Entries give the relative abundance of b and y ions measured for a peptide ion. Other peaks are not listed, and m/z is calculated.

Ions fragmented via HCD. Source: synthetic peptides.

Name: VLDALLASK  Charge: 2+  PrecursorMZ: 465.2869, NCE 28
147.11 6 y1+
213.16 21 b2+
234.14 6 y2+
305.18 13 y3+
328.19 5 b3+
415.75 2 y8++
418.27 9 y4+
531.35 7 y5+
602.39 16 y6+
717.41 100 y7+
830.50 29 y8+

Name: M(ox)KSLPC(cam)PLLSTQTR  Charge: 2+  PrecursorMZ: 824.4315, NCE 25
175.12 3 y1+
276.14 23 b2+
276.17 2 y2+
363.17 13 b3+
476.25 32 b4+
505.27 14 y4+
586.81 6 y10++
592.30 12 y5+
643.35 3 y11++
705.39 3 y6+
733.34 6 b6+
750.91 3 y13++
915.53 17 y8+
943.47 3 b8+
1056.56 4 b9+
1075.56 4 y9+
1143.59 2 b10+
1172.61 100 y10+
1285.69 13 y11+
1372.73 24 y12+

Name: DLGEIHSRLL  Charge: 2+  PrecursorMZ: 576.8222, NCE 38
132.10 7 y1+
229.12 55 b2+
245.19 5 y2+
286.14 43 b3+
313.19 45 y5++
369.73 14 y6++
401.29 11 y3+
415.18 18 b4+
434.26 2 y7++
454.73 5 b8++
462.77 18 y8++
488.32 64 y4+
519.31 5 y9++
625.38 100 y5+
738.46 45 y6+
867.50 9 y7+
924.53 59 y8+

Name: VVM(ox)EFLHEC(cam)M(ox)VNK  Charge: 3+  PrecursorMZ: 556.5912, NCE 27
147.11 3 y1+
199.14 26 b2+
261.16 5 y2+
346.18 4 b3+
467.20 4 y7++
523.74 3 y8++
597.28 6 y9++
661.80 18 y10++
667.29 3 y5+
704.31 14 b11++
735.31 100 y11++
784.85 24 y12++
796.33 4 y6+
933.39 4 y7+
1046.48 2 y8+

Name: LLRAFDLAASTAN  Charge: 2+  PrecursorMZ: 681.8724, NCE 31
133.06 68 y1+
204.10 64 y2+
227.18 2 b2+
305.15 19 y3+
358.71 2 b6++
383.28 7 b3+
392.18 17 y4+
415.25 17 b7++
450.77 89 b8++
454.31 5 b4+
463.21 7 y5+
486.29 72 b9++
529.80 9 b10++
534.25 4 y6+
601.38 8 b5+
716.41 41 b6+
829.49 44 b7+
900.53 100 b8+
971.57 91 b9+
1058.60 38 b10+
1136.57 2 y11+
1159.65 31 b11+
1230.68 19 b12+

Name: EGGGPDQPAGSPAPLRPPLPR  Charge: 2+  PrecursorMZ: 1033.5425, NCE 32
175.12 4 y1+
272.17 3 y2+
513.19 1 b6+
557.35 2 y10++
579.36 13 y5+
629.37 2 y12++
641.25 2 b7+
713.42 10 y14++
777.45 100 y15++
883.49 4 y17++
912.00 2 y18++
940.51 3 y19++
945.60 2 y8+
953.40 1 b11+
969.02 17 y20++
1113.69 2 y10+
1121.49 2 b13+
1425.83 3 y14+
1487.72 4 b16+

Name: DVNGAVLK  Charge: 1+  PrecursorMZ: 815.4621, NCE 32
147.11 15 y1+
260.20 26 y2+
329.15 8 b3+
359.27 35 y3+
386.17 41 b4+
430.30 10 y4+
457.20 100 b5+
487.32 15 y5+
556.27 42 b6+
601.37 19 y6+
700.44 13 y7+

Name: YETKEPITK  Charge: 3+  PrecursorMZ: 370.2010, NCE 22
147.11 10 y1+
229.65 46 y4++
248.16 30 y2+
261.63 3 b4++
293.11 25 b2+
326.15 20 b5++
358.22 8 y6++
361.24 7 y3+
374.68 6 b6++
394.16 3 b3+
408.74 100 y7++
458.30 38 y4+
473.27 35 y8++
522.26 1 b4+
587.34 10 y5+
651.30 4 b5+
715.43 1 y6+